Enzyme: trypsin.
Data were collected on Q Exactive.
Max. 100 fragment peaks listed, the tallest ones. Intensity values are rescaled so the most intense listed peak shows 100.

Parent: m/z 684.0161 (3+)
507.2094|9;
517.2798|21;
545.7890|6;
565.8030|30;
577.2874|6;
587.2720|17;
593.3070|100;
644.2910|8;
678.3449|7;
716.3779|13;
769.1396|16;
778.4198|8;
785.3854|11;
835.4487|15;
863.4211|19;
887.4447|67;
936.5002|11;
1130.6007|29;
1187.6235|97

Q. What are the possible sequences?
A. YIDDLKDPGPTGK(+57.02)PYSAR, probability 90%

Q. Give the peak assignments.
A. b4 507.2094 | y9(2+) 517.2798 | y10(2+) 545.7890 | y5 593.3070 | p-NH3(3+) 678.3449 | y6 778.4198 | y7 835.4487 | b7 863.4211 | y16(2+) 887.4447 | y8 936.5002 | y11 1187.6235